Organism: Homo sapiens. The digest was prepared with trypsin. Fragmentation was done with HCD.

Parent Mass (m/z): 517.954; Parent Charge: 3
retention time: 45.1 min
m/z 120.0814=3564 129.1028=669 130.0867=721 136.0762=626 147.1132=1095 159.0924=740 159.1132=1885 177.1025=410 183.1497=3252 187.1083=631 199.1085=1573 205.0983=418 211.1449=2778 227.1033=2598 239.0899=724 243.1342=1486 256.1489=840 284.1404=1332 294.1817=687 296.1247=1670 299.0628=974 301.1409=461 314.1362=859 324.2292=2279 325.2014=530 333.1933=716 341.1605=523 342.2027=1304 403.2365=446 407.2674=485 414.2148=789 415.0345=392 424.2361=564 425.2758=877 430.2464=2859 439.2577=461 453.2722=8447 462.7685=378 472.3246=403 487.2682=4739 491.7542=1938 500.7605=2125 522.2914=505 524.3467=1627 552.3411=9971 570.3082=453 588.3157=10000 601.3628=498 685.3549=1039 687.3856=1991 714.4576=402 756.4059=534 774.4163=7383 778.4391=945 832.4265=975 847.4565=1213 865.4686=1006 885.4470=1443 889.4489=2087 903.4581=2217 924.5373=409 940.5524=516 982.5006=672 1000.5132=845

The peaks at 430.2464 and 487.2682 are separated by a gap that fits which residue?
They sit 57.0218 apart, and that matches glycine (G) (residue mass 57.0215).

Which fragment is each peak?
y1 147.1132
y2 333.1933
y3 430.2464
y4 487.2682
y5 588.3157
y6 687.3856
y7 774.4163
y8 903.4581
y9 1000.5132
y9(2+) 500.7605
b2 211.1449
b3 324.2292
b4 453.2722
b5 552.3411
b7 778.4391
b8 865.4686
y1-H2O 129.1028
y1-NH3 130.0867
y5-H2O 570.3082
y7-H2O 756.4059
y8-H2O 885.4470
y9-H2O 982.5006
y9-H2O(2+) 491.7542
b8-H2O 847.4565
a2 183.1497
a4 425.2758
a5 524.3467
int. SV-CO 159.1132
int. SV 187.1083
int. PE-CO 199.1085
int. PE 227.1033
int. LE 243.1342
int. PW 284.1404
int. PES-H2O 296.1247
int. PES 314.1362
int. GPW 341.1605
int. LEV 342.2027
int. LEVP 439.2577
W immonium 159.0924

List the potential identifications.
PILEVPESVTGPWK
How sure: confident
Other contenders: nothing close

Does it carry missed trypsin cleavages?
No.